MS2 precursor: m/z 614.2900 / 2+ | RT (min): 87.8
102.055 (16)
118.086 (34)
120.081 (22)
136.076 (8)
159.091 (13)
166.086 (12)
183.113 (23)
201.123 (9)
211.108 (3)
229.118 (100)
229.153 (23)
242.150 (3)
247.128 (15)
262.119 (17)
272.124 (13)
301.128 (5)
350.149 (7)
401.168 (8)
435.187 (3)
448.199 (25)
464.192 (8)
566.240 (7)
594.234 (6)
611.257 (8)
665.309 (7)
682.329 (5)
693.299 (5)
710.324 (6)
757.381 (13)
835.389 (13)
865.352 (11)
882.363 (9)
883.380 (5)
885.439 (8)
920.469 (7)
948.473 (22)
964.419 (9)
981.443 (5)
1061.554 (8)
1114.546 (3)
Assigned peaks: y1 +V 118.086, y2 +E 247.128, b2 +FN 262.119, b3 +W 448.199, b4 +Y 611.257, b5 +V 710.324, b7 +DG 882.363, b8 +V 981.443, y2-H2O 229.118, b4-NH3 594.234, b5-NH3 693.299, b7-NH3 865.352, b8-NH3 964.419, a5 682.329, int VDG 272.124, int NW 301.128, int WY 350.149, int DGVE 401.168, int YVDG 435.187, int NWY 464.192, immonium E 102.055, immonium F 120.081, immonium Y 136.076, immonium W 159.091
Suggested sequence: FNWYVDGVEV
ID confidence: 98%
Modified residues: none
Error: +3.8 ppm
Backbone bonds with an ion: 7 of 9
Neutral mass: 1226.565 Da
Specificity: one end was not made by the enzyme

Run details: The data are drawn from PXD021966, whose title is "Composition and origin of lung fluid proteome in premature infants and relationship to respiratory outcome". Taxonomy: Homo sapiens. Sample details: material: tracheal aspirate; clinical group: intubated premature infant with lung injury. Digest: trypsin. Instrument: Q Exactive (fragmentation by HCD).